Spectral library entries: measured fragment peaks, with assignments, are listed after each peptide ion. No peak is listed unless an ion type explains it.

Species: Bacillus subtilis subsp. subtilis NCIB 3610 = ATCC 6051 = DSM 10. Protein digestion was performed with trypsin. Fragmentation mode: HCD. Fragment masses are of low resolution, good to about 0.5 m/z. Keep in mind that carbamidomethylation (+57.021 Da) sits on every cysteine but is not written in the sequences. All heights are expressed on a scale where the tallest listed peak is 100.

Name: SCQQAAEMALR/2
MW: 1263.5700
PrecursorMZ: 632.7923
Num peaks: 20
220.10 19 a2
248.07 59 b2
288.16 13 y2
341.28 56 y3-18
359.22 23 y3
376.11 16 b3
487.03 12 b4-17
490.17 40 y4
491.16 11 y4 iso1
504.16 16 b4
619.34 47 y5
690.30 81 y6
691.31 19 y6 iso1
761.27 100 y7
762.28 29 y7 iso1
872.36 20 y8-17
889.39 82 y8
890.39 18 y8 iso1
1017.46 57 y9
1018.52 27 y9 iso1
Match confidence: high

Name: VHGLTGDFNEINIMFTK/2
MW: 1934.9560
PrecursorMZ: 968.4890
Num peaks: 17
209.14 19 a2
220.11 30 b2-17
230.22 6 y2-18
237.14 100 b2
248.13 20 y2
294.16 55 b3
379.15 11 a4
395.21 23 y3
407.24 17 b4
490.18 9 b5-18
508.21 9 b5 or y4-18
526.20 27 y4
527.21 10 y4 iso1
753.26 11 y6
827.52 6 b8
919.39 27 y16^2+
1070.53 6 b10
Match confidence: high